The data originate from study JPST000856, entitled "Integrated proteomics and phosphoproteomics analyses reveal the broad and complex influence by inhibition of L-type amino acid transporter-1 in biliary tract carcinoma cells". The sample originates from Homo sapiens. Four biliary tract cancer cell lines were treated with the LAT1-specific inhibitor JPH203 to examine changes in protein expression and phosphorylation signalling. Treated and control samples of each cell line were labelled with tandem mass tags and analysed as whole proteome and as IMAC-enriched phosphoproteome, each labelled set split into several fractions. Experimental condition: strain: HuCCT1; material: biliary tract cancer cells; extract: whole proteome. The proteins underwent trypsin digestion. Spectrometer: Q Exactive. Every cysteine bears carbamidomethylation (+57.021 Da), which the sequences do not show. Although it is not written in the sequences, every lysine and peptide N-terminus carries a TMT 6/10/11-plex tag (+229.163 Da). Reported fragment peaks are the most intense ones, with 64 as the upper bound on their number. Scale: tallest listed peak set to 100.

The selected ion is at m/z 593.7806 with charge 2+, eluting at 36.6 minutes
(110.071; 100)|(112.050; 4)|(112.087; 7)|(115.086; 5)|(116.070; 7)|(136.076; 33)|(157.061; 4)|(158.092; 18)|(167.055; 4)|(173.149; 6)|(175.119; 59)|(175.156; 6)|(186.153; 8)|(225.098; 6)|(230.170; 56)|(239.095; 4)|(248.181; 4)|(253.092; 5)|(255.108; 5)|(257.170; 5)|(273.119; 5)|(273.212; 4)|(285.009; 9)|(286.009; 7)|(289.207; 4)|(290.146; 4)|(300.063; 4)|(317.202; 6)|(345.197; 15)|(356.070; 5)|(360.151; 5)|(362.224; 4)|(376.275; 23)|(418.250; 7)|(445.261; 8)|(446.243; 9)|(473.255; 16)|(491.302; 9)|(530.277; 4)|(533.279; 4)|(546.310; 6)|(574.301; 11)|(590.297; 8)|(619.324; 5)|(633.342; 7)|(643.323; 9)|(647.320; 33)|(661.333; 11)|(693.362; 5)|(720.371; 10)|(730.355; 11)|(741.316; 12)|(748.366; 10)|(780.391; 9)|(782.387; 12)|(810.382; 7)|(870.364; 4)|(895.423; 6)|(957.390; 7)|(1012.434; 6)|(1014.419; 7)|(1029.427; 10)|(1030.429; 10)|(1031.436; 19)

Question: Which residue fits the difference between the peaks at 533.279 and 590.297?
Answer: It works out to 57.018, which fits glycine (G) (residue mass 57.021).

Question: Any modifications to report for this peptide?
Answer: Yes. What should be reported: deamidation on Q2.

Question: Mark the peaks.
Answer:
y1 +R	175.119
y2 +D	290.146
y7	741.316
y8 +Q(deam)	870.364
b1 +S	317.202
b2 +Q(deam)	446.243
b3 +S	533.279
b4 +G	590.297
b5 +G	647.320
b6 +Y	810.382
b8 +SD	1012.434
y1-NH3	158.092
y2-NH3	273.119
y3-NH3	360.151
a1	289.207
a2	418.250
a5	619.324
a6	782.387
immonium R-NH3	112.087
immonium Y	136.076
intact tag	230.170

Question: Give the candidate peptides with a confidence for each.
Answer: SQ(deam)SGGYSDR, very high